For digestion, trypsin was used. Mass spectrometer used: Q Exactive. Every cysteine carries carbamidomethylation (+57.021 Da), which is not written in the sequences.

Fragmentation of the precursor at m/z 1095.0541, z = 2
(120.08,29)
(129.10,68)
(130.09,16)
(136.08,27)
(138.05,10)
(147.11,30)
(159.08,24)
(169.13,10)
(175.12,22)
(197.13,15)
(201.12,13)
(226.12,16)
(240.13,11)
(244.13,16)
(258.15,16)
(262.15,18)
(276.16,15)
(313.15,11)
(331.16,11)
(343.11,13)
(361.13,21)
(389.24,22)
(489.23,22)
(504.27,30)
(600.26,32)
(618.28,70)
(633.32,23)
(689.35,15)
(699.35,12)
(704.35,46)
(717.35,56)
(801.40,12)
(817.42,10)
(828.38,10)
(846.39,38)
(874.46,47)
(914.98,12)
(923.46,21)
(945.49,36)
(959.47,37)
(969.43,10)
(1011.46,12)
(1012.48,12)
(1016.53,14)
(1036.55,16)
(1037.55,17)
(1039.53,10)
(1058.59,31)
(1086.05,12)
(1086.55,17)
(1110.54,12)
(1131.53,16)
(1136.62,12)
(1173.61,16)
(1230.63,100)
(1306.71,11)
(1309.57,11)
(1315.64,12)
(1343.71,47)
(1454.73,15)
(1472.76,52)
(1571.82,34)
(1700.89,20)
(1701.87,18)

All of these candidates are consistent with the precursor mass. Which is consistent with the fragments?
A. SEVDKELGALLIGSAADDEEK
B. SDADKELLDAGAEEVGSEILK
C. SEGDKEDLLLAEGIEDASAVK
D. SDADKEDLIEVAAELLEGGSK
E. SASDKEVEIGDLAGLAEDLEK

Candidate E: SASDKEVEIGDLAGLAEDLEK.

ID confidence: 0.99
Fragment matches:
mz,ion
1230.63,y12
618.28,b6
129.10,y1-H2O
717.35,b7
1472.76,y14
1343.71,y13
874.46,y8
704.35,y6
846.39,b8
959.47,b9
945.49,y9
1571.82,y15
600.26,b6-H2O
1058.59,y10
504.27,y4
147.11,y1
159.08,b2
633.32,y5
389.24,y3
489.23,b5
361.13,b4
1700.89,y16
1086.55,parent-NH3++
130.09,y1-NH3
258.15,y2-H2O
1173.61,y11
1131.53,b11
244.13,internal DK
1454.73,y14-H2O
276.16,y2
689.35,a7
1086.05,parent-H2O++
914.98,y17++
1315.64,b13
313.15,internal SDK-H2O
331.16,internal SDK
817.42,y7
828.38,b8-H2O